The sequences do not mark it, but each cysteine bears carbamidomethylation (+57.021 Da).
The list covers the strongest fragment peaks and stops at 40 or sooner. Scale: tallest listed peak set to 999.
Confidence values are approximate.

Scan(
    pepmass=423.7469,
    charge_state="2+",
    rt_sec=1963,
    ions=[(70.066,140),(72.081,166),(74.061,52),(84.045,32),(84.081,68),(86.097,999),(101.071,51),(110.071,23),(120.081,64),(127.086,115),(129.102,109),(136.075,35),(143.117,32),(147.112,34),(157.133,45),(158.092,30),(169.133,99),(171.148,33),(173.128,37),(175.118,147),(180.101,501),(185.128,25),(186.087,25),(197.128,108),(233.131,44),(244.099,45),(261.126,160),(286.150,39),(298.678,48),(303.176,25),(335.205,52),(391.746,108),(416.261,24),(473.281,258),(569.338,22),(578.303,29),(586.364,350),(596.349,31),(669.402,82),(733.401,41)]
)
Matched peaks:
immonium L/I	86.10
y(5)	586.36
y(4)	473.28
b(2)	261.13
y(1)	175.12
b(2)-CH4SO	197.13
prec-CH4SO^2+	391.75
y(6)-CH4SO	669.40
immonium Q	101.07
a(2)	233.13
y(6)	733.40
y(2)-NH3	286.15
immonium Q-NH3	84.05
y(1)-NH3	158.09
y(2)	303.18
y(3)	416.26
y(5)-NH3	569.34
Likeliest peptide: LM[+15.9949]IGLQR
P(correct): 99%
Modified residues: oxidation on M2
Calculated mass: 845.4793 Da
Share of listed intensity explained: 58%
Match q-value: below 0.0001
Protein match: Myo-inositol 2-dehydrogenase putative (PHATR_3639, B5Y3B2)
Species: Phaeodactylum tricornutum
Precursor neutral mass: 845.479 Da

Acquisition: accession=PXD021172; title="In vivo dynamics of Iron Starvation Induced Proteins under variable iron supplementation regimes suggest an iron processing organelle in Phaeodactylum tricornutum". The specimen is from Phaeodactylum tricornutum. Sample details: material: cells. The proteins were cleaved with trypsin. MS used: Q Exactive Plus.